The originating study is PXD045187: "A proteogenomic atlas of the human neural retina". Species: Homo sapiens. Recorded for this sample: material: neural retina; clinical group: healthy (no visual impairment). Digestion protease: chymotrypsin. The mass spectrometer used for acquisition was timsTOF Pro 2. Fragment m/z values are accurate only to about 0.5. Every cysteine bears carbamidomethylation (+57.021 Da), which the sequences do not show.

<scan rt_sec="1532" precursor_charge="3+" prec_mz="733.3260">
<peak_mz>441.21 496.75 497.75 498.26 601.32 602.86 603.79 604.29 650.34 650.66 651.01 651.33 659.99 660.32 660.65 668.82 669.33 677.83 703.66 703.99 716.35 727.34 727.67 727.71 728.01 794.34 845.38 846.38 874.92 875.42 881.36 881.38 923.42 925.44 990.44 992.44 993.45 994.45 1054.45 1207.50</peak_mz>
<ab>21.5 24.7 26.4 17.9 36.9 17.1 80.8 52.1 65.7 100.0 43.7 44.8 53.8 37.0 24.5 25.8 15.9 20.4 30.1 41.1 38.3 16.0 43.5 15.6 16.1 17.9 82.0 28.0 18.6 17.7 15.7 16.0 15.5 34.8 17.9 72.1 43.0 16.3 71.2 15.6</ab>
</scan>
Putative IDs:
1. RFPAEDEFPDLSAHNNHMA (confidence 90%)
Chemical formula: C95H136N28O31S
Theoretical neutral mass: 2196.9647 Da
Precursor mass error: -3.9 ppm
Bond coverage: 9 of 18
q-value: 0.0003
From protein: Creatine kinase B-type (CKB, P12277)
Order not fixed by the main ion series: R1-E5, P9-D10, A13-H17
Peak annotations:
y7 794.34
y8 +S 881.38
y8++ 441.21
y9++ +L 497.75
y11++ +PD 603.79
b5 601.32
b6 +D 716.35
b7 +E 845.38
b8 +F 992.44
b8++ 496.75
b10++ +PD 602.86
b17+++ 660.32
b18+++ +M 703.99
precursor-H2O+++ 727.67
b7 13C 846.38
b8 13C 993.45